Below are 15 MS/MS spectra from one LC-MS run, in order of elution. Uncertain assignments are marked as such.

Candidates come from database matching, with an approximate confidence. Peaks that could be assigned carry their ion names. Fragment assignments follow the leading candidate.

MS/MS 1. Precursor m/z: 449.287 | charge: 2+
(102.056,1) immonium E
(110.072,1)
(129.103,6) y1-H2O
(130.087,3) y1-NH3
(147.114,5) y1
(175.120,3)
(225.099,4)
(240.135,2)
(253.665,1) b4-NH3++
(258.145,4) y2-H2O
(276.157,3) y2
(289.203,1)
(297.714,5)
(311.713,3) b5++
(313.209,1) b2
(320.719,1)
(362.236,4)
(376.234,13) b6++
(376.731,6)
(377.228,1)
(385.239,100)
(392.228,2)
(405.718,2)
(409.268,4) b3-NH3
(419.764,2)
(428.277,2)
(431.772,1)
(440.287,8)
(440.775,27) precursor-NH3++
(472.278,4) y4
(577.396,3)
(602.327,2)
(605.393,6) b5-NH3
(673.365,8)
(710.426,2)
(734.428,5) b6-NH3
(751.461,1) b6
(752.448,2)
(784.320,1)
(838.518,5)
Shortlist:
1) RRIPVEK (65%)

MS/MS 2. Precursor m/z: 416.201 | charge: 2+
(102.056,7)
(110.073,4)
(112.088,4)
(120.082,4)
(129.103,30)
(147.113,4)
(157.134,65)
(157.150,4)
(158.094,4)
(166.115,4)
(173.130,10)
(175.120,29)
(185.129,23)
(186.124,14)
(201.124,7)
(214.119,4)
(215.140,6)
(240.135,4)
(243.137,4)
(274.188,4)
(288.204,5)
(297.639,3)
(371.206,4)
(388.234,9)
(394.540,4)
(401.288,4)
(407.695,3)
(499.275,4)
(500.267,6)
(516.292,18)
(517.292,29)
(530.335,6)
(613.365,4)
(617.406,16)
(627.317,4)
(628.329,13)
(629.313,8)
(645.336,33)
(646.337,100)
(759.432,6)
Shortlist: unknown

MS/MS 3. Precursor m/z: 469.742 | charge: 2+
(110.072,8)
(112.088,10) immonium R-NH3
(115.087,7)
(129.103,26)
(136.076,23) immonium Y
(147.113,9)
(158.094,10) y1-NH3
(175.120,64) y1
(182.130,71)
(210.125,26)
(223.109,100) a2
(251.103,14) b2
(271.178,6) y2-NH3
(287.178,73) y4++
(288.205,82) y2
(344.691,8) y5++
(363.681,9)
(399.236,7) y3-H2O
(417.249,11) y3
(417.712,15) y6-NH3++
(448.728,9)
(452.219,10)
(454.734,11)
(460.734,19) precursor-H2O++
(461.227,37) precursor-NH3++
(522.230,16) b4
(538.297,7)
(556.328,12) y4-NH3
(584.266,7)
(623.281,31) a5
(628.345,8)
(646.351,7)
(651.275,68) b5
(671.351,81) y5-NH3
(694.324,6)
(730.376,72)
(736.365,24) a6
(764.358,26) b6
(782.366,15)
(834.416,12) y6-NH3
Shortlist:
1) SYDRELR (90%)

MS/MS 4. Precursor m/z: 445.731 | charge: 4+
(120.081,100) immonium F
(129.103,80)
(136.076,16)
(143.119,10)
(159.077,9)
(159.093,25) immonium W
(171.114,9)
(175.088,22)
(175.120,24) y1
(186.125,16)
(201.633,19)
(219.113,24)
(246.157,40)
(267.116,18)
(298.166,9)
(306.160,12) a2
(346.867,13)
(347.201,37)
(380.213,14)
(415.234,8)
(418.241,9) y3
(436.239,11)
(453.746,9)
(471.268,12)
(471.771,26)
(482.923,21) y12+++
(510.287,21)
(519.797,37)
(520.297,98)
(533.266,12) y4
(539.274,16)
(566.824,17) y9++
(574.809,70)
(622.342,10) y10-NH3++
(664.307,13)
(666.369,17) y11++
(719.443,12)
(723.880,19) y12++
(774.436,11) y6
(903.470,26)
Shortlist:
1) FWDAQTKEKLDKDR (85%)

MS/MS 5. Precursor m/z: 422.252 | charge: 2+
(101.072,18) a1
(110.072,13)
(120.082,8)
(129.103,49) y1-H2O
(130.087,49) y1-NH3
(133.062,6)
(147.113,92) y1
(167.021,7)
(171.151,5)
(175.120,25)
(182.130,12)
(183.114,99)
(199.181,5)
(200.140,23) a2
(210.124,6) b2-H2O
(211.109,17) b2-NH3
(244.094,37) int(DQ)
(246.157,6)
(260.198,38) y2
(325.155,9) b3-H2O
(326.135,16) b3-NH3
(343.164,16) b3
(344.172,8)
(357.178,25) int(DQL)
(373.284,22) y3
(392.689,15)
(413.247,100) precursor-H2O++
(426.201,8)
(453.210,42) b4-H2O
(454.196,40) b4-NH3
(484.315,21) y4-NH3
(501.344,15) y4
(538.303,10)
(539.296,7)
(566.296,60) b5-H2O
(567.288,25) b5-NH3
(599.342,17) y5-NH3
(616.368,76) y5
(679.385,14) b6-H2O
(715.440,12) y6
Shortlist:
1) QVDQLIK (98%)

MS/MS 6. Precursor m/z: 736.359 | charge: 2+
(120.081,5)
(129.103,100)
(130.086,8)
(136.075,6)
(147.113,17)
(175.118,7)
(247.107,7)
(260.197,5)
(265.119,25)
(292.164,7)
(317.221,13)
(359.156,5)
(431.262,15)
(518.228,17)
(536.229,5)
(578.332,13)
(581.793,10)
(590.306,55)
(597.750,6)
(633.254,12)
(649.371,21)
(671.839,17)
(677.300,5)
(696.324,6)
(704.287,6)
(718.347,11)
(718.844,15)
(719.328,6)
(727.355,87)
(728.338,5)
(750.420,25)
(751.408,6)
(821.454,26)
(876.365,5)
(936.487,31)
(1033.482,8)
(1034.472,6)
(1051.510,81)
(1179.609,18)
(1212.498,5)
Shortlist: not identified

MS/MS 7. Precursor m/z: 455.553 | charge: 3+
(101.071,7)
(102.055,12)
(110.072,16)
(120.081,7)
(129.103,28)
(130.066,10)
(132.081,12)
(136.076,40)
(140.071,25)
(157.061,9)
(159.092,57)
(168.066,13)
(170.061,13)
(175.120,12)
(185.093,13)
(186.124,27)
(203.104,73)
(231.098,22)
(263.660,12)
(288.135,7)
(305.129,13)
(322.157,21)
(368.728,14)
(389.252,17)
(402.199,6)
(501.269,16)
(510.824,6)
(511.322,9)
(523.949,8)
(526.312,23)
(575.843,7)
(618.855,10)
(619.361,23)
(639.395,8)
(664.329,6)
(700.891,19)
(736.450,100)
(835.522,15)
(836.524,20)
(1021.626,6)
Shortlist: unknown

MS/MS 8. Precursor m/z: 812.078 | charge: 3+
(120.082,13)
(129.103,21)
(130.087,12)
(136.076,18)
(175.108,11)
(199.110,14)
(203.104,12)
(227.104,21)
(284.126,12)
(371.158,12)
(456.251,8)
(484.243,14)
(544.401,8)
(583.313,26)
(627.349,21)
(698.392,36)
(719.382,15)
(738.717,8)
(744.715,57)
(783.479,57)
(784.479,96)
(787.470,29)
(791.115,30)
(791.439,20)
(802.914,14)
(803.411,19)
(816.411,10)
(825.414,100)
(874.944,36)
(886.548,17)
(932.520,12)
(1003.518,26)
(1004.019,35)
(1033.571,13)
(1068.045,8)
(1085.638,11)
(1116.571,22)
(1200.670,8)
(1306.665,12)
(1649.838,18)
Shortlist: unidentified

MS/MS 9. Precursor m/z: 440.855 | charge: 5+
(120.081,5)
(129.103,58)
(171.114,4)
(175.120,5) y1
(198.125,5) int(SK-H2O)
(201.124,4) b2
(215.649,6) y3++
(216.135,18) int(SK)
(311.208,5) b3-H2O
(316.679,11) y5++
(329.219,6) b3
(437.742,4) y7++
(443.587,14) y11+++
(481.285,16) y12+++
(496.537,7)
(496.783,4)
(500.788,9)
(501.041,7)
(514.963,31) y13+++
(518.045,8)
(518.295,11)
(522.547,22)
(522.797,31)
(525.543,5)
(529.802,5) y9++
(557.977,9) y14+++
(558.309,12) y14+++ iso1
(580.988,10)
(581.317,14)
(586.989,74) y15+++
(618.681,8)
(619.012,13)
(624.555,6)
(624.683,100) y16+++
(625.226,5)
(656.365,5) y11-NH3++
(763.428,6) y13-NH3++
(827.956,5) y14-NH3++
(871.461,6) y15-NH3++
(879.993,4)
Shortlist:
1) LSKISETLNRLALESDRVR (98%)

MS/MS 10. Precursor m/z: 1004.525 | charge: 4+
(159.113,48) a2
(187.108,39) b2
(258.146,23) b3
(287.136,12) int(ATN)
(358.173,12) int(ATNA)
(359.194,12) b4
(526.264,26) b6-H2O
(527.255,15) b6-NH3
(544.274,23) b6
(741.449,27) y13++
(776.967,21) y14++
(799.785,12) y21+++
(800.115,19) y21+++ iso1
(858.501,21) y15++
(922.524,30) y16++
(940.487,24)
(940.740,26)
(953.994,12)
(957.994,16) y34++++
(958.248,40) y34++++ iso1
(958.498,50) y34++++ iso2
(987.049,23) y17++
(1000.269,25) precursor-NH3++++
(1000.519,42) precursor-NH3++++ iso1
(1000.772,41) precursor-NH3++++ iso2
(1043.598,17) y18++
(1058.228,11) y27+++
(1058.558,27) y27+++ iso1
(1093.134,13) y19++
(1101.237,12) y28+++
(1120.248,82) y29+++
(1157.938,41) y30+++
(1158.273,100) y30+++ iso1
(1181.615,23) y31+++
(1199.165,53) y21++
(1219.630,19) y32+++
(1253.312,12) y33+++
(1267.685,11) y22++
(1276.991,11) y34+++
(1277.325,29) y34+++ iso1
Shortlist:
1) SVATNALGEDYMKTHPDVLEQYAPYGLTK(ac)PIPANLR (85%)
2) SVATNALGEDYMK(ac)THPDVLEQYAPYGLTKPIPANLR (5%)
Same sequence; the site is what is uncertain.

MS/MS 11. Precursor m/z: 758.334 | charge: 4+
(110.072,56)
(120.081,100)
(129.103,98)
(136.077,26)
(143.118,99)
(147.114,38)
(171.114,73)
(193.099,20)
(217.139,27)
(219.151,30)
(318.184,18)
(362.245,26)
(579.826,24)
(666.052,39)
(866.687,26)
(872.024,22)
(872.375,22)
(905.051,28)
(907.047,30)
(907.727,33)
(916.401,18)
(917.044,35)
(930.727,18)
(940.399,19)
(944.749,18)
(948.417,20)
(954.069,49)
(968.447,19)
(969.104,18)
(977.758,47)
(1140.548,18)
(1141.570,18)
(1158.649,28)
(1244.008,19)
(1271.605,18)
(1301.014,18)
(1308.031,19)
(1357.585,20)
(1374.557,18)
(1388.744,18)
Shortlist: unassigned

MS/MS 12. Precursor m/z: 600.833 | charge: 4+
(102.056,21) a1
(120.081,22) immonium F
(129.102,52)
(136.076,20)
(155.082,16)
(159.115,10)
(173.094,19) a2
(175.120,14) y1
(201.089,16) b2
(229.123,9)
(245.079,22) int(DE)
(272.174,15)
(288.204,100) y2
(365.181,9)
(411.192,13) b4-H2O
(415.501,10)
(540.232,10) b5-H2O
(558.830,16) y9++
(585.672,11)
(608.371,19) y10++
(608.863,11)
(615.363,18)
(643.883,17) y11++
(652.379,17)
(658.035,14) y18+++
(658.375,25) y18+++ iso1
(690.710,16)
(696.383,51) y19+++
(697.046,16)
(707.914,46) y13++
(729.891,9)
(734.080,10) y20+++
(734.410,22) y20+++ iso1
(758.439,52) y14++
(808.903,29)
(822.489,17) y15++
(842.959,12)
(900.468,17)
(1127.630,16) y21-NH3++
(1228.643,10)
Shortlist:
1) EALDEAQKTGAAVSFLRLPDLR (99%)

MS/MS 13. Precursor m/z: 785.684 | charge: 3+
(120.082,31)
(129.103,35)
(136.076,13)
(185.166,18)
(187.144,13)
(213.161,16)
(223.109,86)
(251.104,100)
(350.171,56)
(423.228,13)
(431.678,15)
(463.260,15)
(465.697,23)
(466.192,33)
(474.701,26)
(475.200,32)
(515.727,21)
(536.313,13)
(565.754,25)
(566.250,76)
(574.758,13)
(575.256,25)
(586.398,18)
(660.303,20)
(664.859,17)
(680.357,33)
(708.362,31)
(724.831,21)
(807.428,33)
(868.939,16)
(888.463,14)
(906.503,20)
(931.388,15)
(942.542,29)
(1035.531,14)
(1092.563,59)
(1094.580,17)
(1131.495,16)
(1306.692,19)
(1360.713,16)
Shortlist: unknown

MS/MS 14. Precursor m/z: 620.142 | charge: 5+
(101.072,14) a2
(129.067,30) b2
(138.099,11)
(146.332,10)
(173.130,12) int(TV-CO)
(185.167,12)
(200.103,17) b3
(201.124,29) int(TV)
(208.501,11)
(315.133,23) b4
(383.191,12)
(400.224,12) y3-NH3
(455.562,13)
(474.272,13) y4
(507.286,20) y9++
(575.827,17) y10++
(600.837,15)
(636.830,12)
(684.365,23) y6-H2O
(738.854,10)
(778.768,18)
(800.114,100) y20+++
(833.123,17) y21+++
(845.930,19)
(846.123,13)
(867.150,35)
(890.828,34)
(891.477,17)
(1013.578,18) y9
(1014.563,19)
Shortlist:
1) AGADIATVPYKVLM(ox)QMLKHPLTDIGIER (45%)
2) AGADIATVPYKVLMQM(ox)LKHPLTDIGIER (40%)
Same sequence; the site is what is uncertain.

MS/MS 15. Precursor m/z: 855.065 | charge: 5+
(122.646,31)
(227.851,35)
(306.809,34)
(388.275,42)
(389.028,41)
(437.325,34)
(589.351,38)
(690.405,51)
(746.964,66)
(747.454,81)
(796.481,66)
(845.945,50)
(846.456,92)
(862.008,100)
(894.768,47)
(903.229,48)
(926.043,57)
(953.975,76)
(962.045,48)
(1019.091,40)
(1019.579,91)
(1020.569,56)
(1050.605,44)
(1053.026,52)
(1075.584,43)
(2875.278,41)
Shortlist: no peptide assigned

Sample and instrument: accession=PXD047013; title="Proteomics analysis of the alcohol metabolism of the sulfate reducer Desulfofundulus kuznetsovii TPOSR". The material is from Desulfofundulus sp. TPOSR. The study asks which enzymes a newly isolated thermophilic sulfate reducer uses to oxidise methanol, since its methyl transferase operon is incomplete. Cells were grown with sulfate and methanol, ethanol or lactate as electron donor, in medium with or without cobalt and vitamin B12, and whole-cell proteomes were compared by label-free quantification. Digestion of the proteins employed trypsin. Data were collected with HCD fragmentation on Orbitrap Exploris 480.